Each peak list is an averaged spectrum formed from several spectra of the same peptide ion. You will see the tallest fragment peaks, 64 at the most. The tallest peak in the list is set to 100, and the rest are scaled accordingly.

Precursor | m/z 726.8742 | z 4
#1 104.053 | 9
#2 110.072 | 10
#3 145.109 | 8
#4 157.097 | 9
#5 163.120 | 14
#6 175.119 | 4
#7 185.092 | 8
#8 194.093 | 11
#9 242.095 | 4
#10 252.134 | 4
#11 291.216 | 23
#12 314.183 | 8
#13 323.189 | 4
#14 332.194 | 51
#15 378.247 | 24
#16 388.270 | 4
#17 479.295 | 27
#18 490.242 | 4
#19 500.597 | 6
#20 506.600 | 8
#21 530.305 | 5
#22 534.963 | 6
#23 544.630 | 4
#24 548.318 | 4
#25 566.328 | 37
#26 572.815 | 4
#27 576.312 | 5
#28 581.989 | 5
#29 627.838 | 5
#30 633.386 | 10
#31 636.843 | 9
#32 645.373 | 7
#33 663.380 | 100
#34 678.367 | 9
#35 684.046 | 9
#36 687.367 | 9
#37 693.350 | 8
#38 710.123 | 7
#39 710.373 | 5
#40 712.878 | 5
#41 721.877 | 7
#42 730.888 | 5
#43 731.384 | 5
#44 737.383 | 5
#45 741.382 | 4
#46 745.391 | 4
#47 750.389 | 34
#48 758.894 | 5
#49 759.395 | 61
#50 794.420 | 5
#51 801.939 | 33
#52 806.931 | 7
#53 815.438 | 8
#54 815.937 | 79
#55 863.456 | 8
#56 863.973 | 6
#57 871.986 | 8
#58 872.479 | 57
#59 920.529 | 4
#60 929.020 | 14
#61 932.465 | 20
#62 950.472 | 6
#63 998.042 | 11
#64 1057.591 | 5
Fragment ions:
291.216 y_1
378.247 y_2
479.295 y_3
566.328 y_4
663.380 y_5
332.194 y_5^2+
794.420 y_6
633.386 b_3
920.529 b_6
1057.591 b_7
572.815 b_8^2+
636.843 b_9^2+
687.367 b_10^2+
730.888 b_11^2+
759.395 b_12^2+
506.600 b_12^3+
815.937 b_13^2+
872.479 b_14^2+
581.989 b_14^3+
929.020 b_15^2+
548.318 y_4-H2O
645.373 y_5-H2O
323.189 y_5-H2O^2+
950.472 y_8-H3PO4
627.838 b_9-H2O^2+
678.367 b_10-H2O^2+
721.877 b_11-H2O^2+
750.389 b_12-H2O^2+
806.931 b_13-H2O^2+
863.973 b_14-NH3^2+
157.097 internal PS-CO
185.092 internal PS
104.053 M immonium
110.072 H immonium
145.109 whole tag
731.384 b_11^2+ iso1
ID: (itraq4)-K(itraq4)TDLSSHSQTSGILLSS(ph)MPSTSK(itraq4)
ID confidence: moderate
Next best: (itraq4)-K(itraq4)TDLSSHSQTSGILLS(ph)SMPSTSK(itraq4) - very weak
Too few site-determining ions to place the modification firmly.

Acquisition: The material is from Mus musculus. Fragmentation was done with HCD.